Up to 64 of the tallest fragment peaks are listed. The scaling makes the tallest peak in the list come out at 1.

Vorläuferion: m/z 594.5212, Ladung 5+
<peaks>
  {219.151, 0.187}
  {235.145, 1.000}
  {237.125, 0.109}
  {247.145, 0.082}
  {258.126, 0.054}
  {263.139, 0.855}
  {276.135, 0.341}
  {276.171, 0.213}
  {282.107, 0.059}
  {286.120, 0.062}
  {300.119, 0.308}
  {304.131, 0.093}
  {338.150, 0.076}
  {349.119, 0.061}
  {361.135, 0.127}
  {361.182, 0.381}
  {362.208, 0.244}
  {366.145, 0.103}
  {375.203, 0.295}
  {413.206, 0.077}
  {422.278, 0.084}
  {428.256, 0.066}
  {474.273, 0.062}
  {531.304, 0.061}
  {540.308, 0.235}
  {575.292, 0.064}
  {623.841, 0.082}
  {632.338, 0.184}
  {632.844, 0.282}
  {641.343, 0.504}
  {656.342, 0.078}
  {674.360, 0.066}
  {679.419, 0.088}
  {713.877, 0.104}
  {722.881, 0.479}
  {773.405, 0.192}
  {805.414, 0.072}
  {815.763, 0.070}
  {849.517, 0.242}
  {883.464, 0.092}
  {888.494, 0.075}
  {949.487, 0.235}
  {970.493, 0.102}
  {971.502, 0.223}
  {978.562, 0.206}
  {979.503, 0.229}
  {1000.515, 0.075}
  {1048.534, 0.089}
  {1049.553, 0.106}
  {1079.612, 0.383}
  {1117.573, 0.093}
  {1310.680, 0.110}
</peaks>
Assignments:
y3 +FKK: 422.28
y5 +KE: 679.42
y7 +GL: 849.52
y8 +E: 978.56
y9 +T: 1079.61
y9 2+: 540.31
y10 2+ +W[Oxidation]: 641.34
y11 2+ +Y: 722.88
y12 2+ +T: 773.41
y16 2+: 979.50
b2 +VY: 263.14
b3 +V: 362.21
b7: 883.46
b11: 1310.68
y9-H2O 2+: 531.30
y10-H2O 2+: 632.34
y11-H2O 2+: 713.88
y16-H2O 2+: 970.49
a2: 235.15
int. VF-CO: 219.15
int. VF: 247.15
int. FQ: 276.14
int. FK: 276.17
int. PSD-H2O: 282.11
int. W[Oxidation]T-H2O: 286.12
int. PSD: 300.12
int. W[Oxidation]T: 304.13
int. YW[Oxidation]-CO: 338.15
int. YW[Oxidation]: 366.15
int. VFQ: 375.20
int. PSDL: 413.21
int. VFQV: 474.27
y10-H2O 2+ 13C: 632.84
Best candidate: VYVFQVFKPSDLTYW[Oxidation]TEGLKEFKK
Assignment confidence: 0.90
Next best: none
Mods: oxidation on W15
Elemental formula: C144H210N30O38
Theoretical neutral mass: 2967.5422 Da
Share of listed intensity explained: 78%
Backbone bonds with an ion: 13 of 23
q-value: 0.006
Source protein: PH domain-containing protein DDB_G0275795 (DDB_G0275795, Q1ZXL0)
Protein positions: 193-216
Protein's organism: Dictyostelium discoideum
Precursor neutral mass: 2967.570 Da

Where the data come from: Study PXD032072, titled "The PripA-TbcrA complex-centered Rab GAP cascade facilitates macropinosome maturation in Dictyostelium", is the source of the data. Material from Dictyostelium discoideum was analysed. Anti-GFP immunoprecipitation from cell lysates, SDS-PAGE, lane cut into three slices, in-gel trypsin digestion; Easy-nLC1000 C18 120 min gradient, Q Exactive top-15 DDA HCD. Digestion: trypsin. Precursors were fragmented using HCD; instrument: Q Exactive.